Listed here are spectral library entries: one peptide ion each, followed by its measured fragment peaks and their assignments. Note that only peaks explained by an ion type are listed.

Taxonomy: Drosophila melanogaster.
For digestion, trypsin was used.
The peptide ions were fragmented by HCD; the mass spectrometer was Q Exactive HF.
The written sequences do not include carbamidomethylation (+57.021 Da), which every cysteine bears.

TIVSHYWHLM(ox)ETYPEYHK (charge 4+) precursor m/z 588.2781
187.144,100 <a(2)>
197.128,9 <b(2)-H2O>
199.108,4 <internal PE-CO>
215.139,24 <b(2)>
225.098,7 <internal SH>
227.103,8 <internal PE>
266.162,11 <y(2)-H2O>
273.134,6 <internal HY-CO>
284.172,17 <y(2)>
301.129,12 <internal HY>
324.167,4 <internal VSH>
328.165,8 <y(5)-H2O^2>
337.168,13 <y(5)^2>
390.166,9 <internal YPE>
430.172,5 <internal EYH>
447.237,14 <y(3)>
527.227,8 <internal HLM(ox)E>
558.267,7 <y(4)-H2O>
569.290,5 <b(9)^2>
576.275,9 <y(4)>
642.818,7 <b(10)^2>
650.623,5 <y(14)^3>
655.319,8 <y(5)-H2O>
673.330,57 <y(5)>
679.632,4 <y(15)^3>
707.336,11 <b(11)^2>
748.853,11 <b(12)-H2O^2>
757.855,5 <b(12)^2>
758.362,6 <b(12)^2 iso1>
836.395,8 <y(6)>
887.441,4 <b(7)>
937.436,4 <y(7)>
1024.515,4 <b(8)>
1066.484,5 <y(8)>
P(correct): 99%

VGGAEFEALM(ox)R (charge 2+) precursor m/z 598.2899
84.045,11 <imm E-H2O>
86.097,91 <imm L/I>
102.055,16 <imm E>
120.081,58 <imm F>
129.102,63 <a(2)>
157.097,49 <b(2)>
158.092,12 <y(1)-NH3>
175.119,50 <y(1)>
186.087,28 <internal GGA>
214.119,78 <b(3)>
315.130,16 <internal GGAE>
322.153,13 <y(2)>
435.241,22 <y(3)>
442.277,38 <y(4)-CH4SO>
506.278,57 <y(4)>
571.319,49 <y(5)-CH4SO>
635.320,59 <y(5)>
718.389,100 <y(6)-CH4SO>
782.383,93 <y(6)>
847.428,65 <y(7)-CH4SO>
893.428,15 <y(7)-H2O>
911.426,37 <y(7)>
975.486,37 <y(9)-CH4SO>
1032.515,64 <y(10)-CH4SO>
1039.486,13 <y(9)>
1096.510,29 <y(10)>
P(correct): 99%